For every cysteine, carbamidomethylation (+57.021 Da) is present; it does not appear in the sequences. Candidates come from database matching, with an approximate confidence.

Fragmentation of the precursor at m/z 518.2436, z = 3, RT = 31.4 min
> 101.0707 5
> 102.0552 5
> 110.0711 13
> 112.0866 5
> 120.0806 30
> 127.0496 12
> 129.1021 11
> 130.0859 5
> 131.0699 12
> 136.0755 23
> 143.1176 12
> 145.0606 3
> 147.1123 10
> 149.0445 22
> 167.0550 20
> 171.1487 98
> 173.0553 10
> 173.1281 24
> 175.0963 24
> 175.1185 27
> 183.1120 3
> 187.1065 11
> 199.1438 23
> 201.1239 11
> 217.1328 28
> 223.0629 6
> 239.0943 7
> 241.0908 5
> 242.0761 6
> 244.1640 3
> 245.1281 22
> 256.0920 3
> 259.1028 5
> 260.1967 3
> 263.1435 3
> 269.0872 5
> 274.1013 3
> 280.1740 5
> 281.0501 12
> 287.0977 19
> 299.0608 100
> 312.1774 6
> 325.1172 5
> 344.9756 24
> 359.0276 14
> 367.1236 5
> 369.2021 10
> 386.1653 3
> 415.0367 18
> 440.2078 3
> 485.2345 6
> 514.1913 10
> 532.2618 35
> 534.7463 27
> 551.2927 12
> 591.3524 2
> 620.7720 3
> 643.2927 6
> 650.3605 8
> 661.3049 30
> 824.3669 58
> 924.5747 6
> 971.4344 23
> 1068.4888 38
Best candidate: VVNGN[Deamidated]PFYEYGHR [65%] / VVN[Deamidated]GNPFYEYGHR [30%]
The peaks do not settle the modification site.
Organism: Homo sapiens
Neutral mass: 1551.709 Da
Ion assignments for the leading candidate:
102.06 → Imm-E
110.07 → Imm-H
112.09 → Imm-R-NH3
120.08 → Imm-F
136.08 → Imm-Y
145.06 → int. GN[Deamidated]-CO
171.15 → a2
173.06 → int. GN[Deamidated]
175.12 → y1
199.14 → b2
217.13 → int. PF-CO
245.13 → int. PF
287.10 → int. NGN[Deamidated]
312.18 → y2
369.20 → y3
386.17 → int. VNGN[Deamidated]
485.23 → b5
532.26 → y4
534.75 → y8++
620.77 → y10++
643.29 → y5-H2O
661.30 → y5
824.37 → y6
971.43 → y7
1068.49 → y8

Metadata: The sample under study is from Homo sapiens. Experimental condition: run type: fraction series; strain: MHCC97H; material: cells; health: hepatocellular carcinoma; method: Q Exactive, data-dependent LC-MS/MS. The experiment used HCD for fragmentation.